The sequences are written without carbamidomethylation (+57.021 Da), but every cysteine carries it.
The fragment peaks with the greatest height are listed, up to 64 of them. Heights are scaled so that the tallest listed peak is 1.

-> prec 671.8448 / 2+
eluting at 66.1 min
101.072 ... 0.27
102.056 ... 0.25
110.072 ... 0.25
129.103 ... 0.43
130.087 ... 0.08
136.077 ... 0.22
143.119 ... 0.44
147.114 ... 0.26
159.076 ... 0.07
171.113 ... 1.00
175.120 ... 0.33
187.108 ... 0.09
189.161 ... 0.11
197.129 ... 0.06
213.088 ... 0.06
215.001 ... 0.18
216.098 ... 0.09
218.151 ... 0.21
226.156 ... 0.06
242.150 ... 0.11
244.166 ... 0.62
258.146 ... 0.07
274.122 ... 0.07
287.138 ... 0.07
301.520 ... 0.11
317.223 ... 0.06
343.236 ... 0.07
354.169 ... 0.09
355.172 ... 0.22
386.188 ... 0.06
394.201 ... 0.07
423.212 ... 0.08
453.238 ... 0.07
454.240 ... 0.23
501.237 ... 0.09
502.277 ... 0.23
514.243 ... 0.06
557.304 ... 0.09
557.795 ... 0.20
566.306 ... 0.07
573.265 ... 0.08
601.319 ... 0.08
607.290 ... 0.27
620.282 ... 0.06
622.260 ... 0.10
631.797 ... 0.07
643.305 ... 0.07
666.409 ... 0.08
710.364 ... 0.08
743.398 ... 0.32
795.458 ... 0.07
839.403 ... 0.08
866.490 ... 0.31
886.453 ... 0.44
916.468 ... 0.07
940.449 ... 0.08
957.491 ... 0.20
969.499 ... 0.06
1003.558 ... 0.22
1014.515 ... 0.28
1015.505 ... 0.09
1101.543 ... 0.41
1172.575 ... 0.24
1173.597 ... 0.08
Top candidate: VAASGAE[+14.0157]AAEEVPK
Assignment confidence: good
Molecular formula: C57H95N15O22; Monoisotopic mass: 1341.6776 Da; Protein: High mobility group nucleosome binding domain 1 (HMGN1, A0A8V0YDY2); Protein's organism: Gallus gallus; Residues whose order the peaks leave open: V1-A2
Fragment matches:
171.113 b2
244.166 y2
886.453 y8
143.119 a2
129.103 y1-H2O
1101.543 y11
743.398 y7
1014.515 y10
147.114 y1
102.056 imm(E)
1172.575 y12
957.491 y9
242.150 b3
216.098 ASG internal
130.087 y1-NH3
601.319 y5
343.236 y3
159.076 AS internal
287.138 AASG internal
197.129 VP internal
226.156 y2-H2O

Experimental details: Experimental condition: organism: Gallus gallus; fraction: high-pH fraction 7. Cleaved with trypsin. Peptides were fragmented with HCD and the spectra were recorded on Q Exactive.